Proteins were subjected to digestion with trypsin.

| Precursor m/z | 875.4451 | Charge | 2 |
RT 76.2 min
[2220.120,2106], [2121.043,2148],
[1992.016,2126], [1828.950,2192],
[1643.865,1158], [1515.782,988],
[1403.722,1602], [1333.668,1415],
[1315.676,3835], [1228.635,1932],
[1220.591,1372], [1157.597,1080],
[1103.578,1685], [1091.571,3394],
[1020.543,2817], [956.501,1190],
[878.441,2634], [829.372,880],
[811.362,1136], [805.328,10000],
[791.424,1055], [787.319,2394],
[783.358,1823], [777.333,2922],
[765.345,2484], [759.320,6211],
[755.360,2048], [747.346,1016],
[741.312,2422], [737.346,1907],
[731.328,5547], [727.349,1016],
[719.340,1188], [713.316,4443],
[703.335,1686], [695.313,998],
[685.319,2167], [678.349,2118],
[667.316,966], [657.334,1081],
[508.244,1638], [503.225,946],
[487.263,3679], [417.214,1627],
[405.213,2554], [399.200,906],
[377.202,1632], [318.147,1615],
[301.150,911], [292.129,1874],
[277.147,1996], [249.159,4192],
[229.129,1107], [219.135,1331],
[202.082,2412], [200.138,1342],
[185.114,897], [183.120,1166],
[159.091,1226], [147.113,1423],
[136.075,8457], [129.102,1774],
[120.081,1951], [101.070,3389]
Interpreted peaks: 136.075 is Y immonium, 1315.676 is y11-H2O, 487.263 is y4, 878.441 is y7, 765.345 is y6, 755.360 is b7-H2O, 120.081 is F immonium, 417.214 is b4, 318.147 is b3, 1333.668 is y11, 1220.591 is y10, 747.346 is y6-H2O, 399.200 is b4-H2O
Sequence: (+26)-FGSVLENVIYDPNTR
Confidence in the match: possible
Neutral mass: 1748.876 Da